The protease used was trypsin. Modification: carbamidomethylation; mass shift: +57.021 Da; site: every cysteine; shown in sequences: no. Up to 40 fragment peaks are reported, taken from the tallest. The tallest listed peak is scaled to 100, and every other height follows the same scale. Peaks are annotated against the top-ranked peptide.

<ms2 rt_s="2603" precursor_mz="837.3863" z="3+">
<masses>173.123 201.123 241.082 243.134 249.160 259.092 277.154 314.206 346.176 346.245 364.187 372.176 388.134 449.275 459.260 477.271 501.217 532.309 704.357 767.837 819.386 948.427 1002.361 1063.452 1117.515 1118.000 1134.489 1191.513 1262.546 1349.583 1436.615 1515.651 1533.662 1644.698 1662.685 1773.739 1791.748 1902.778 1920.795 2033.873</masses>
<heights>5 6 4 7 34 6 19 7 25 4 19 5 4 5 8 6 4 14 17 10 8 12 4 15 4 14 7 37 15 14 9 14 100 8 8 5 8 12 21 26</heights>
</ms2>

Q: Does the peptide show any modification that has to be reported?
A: Negative.

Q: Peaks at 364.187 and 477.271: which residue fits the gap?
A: Difference 113.084, in line with leucine or isoleucine (L/I) (residue mass 113.084).

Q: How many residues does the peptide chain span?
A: The peptide is 24 residues long.

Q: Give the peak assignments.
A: 346.25 = y3 +KAK; 532.31 = y5 +GE; 704.36 = y7 +GD; 819.39 = y8 +D; 948.43 = y9 +E; 1063.45 = y10 +D; 1134.49 = y11 +A; 1191.51 = y12 +G; 1262.55 = y13 +A; 1349.58 = y14 +S; 1436.62 = y15 +S; 1533.66 = y16 +P; 1791.75 = y18 +EE; 1920.80 = y19 +E; 2033.87 = y20 +L; 277.15 = b2 +IY; 364.19 = b3 +S; 477.27 = b4 +L; 201.12 = y2-NH3; 1515.65 = y16-H2O; 1644.70 = y17-H2O; 1773.74 = y18-H2O; 1902.78 = y19-H2O; 346.18 = b3-H2O; 459.26 = b4-H2O; 249.16 = a2; 449.28 = a4; 241.08 = int. EE-H2O; 243.13 = int. LE; 259.09 = int. EE; 314.21 = int. SLL; 372.18 = int. LEE; 388.13 = int. EEE; 501.22 = int. LEEE

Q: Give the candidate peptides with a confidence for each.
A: IYSLLEEEPSSAGADEDGDGEKAK
Chance of being right: 0.99

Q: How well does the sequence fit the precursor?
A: That is an error of +1.1 ppm, since the calculated m/z is 837.3854.